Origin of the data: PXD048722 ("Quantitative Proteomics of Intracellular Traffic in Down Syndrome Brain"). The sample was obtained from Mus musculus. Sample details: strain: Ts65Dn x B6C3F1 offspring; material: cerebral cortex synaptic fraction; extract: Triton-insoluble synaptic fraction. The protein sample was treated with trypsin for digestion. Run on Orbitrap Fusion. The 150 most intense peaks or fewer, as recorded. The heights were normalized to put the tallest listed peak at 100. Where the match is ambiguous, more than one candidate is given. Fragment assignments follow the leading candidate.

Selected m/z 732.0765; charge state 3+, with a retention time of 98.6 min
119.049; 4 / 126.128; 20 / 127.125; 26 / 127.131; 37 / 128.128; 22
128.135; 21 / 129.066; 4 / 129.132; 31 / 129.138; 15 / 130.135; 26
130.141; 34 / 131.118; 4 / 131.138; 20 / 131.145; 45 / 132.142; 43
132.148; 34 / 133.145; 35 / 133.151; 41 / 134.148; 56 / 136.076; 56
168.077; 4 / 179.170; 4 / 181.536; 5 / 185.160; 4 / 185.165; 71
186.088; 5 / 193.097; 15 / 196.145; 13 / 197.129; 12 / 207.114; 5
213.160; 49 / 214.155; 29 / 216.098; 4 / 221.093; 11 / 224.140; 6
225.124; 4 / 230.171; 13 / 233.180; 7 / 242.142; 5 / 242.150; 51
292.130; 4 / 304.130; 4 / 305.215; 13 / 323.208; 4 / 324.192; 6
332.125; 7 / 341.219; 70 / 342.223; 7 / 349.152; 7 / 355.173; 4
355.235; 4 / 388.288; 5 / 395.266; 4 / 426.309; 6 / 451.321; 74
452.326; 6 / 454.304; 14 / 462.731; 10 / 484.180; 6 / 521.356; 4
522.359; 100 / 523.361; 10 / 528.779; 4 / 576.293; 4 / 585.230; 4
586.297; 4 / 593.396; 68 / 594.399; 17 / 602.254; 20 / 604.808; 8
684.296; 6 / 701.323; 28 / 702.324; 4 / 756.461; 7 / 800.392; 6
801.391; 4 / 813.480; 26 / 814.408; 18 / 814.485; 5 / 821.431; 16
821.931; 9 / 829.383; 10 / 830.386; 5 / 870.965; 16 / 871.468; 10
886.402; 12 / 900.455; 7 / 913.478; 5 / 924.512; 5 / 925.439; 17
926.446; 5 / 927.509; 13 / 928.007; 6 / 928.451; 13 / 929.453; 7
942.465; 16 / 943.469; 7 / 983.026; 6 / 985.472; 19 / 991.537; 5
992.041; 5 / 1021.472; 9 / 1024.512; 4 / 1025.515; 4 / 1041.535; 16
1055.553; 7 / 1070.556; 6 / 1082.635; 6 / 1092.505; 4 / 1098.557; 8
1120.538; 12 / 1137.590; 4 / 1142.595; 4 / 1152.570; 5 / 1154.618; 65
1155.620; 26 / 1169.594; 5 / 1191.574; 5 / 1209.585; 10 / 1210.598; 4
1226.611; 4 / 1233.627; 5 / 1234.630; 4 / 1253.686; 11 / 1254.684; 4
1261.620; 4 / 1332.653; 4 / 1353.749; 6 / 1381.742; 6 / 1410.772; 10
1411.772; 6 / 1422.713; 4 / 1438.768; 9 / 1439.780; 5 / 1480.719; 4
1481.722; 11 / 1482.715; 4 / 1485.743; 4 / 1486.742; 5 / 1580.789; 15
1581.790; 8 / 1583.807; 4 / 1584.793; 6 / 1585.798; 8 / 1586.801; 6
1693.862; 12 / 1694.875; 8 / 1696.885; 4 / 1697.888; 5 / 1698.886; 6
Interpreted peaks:
126.128,tag reporter
127.125,tag reporter
127.131,tag reporter
128.128,tag reporter
128.135,tag reporter
129.132,tag reporter
129.138,tag reporter
130.135,tag reporter
130.141,tag reporter
131.138,tag reporter
131.145,tag reporter
132.142,tag reporter
132.148,tag reporter
133.145,tag reporter
133.151,tag reporter
134.148,tag reporter
136.076,Y immonium
185.165,a2
186.088,int QG
193.097,int GY-CO
213.160,b2
214.155,int LQ-CO
216.098,int TN
221.093,int GY
242.150,int LQ
292.130,int GYA
305.215,whole tag
323.208,b3-H2O
324.192,b3-NH3
341.219,b3
342.223,b3+i
349.152,int QGY
355.235,int LQI
426.309,a4
451.321,y1
452.326,y1+i
454.304,b4
522.359,y2
523.361,y2+i
593.396,y3
594.399,y3+i
756.461,y4
813.480,y5
814.485,y5+i
821.431,y12(2+)
821.931,y12(2+)+i
870.965,y13(2+)
871.468,y13(2+)+i
924.512,y6-NH3
927.509,y14(2+)
928.007,y14(2+)+i
983.026,y15-NH3(2+)
991.537,y15(2+)
992.041,y15(2+)+i
1137.590,b10-NH3
1154.618,b10
1155.620,b10+i
1253.686,b11
1254.684,b11+i
1353.749,a12
1381.742,b12
1410.772,a13
1411.772,a13+i
1438.768,b13
1439.780,b13+i
1583.807,b14-H2O
1584.793,b14-NH3
1585.798,b14-NH3+i
1586.801,b14-NH3+2i
Potential peptides:
1. VLQIVTNRDDVQGYAAK[TMTpro] (almost certain)
PTMs: a TMTpro tag on K17
Molecular formula: C90[13C]7H161N25[15N]2O30
Theoretical neutral mass: 2193.2078 Da
Bond coverage: 11 of 16
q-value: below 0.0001
Taxon: Mus musculus
Order not shown by the fragments: V1-L2, T6-D10